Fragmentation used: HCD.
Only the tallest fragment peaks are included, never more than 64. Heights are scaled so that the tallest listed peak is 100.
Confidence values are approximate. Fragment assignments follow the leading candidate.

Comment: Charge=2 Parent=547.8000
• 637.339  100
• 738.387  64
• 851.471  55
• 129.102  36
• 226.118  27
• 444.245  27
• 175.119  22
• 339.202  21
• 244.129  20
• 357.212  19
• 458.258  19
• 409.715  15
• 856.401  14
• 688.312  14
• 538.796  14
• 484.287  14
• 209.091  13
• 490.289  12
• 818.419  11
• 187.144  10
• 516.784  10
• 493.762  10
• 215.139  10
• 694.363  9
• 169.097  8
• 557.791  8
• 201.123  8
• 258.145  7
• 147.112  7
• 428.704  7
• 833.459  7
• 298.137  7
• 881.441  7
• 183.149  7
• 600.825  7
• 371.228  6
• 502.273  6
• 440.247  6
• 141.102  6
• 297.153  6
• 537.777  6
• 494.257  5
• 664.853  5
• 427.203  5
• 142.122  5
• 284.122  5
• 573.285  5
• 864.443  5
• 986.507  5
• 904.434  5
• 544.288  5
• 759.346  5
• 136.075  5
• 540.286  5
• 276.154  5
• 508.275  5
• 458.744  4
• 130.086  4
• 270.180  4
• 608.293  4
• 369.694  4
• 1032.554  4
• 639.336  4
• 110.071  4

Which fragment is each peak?
637.339: y5, 738.387: y6, 851.471: y7, 226.118: b2-H2O, 175.119: y1, 339.202: b3-H2O, 244.129: b2, 357.212: b3, 458.258: b4, 538.796: precursor-H2O(2+), 490.289: y8(2+), 187.144: internal LT-CO, 215.139: internal LT, 833.459: y7-H2O, 440.247: b4-H2O, 427.203: y3, 540.286: y4, 369.694: y6(2+), 110.071: imm(H)

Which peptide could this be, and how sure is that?
DKLTPIHDR - firm

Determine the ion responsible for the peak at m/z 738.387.
It is y6 at m/z 738.387: the last 6 residues (TPIHDR), charge 1+.

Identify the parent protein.
Proteasome subunit beta type-6 (PSMB6, P28072), residues 66 to 74.

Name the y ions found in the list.
y1, y3, y4, y5, y6, y7 and y8.